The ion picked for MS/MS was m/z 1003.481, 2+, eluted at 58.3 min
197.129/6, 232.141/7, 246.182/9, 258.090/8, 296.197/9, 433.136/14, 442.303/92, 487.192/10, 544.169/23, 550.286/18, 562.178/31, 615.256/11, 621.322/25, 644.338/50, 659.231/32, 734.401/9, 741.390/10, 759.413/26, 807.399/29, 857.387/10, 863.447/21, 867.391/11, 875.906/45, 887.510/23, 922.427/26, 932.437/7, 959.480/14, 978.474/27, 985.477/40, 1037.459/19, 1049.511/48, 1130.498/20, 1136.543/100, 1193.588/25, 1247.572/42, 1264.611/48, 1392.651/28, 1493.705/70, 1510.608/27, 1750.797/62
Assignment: AALPC[+57.0215]TQQSADEIASSSAAK 0.99
Share of listed intensity explained: 51%
Bonds covered: 12 of 19
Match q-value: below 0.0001
Measured neutral mass: 2004.947 Da
Order taken from the database: P4-C5, S15-K20
Matched peaks:
258.090  internal PC[+57.0215]
550.286  y6
615.256  internal PC[+57.0215]TQQ
621.322  y7
734.401  y8
863.447  y9
867.391  y17-NH3²⁺
875.906  y17²⁺
932.437  y18²⁺
978.474  y10
1049.511  y11
1136.543  y12
1247.572  y13-NH3
1264.611  y13
1392.651  y14
1493.705  y15
1750.797  y17

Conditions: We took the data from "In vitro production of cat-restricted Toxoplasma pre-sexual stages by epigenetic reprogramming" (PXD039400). Organisms in this study: Homo sapiens and Toxoplasma gondii RH. Conditions of this sample: strain: RH AP2XII-1 mAID / AP2XI-2 mAID; material: infected human foreskin fibroblast cells; genotype: AP2XII-1 and AP2XI-2 conditional double knockdown (auxin-inducible degron); treatment: indole-3-acetic acid (AP2 depletion); time: 48 h; medium: DMEM with 10% fetal bovine serum. Protein cleavage by trypsin. The instrument in this experiment was Q Exactive HF.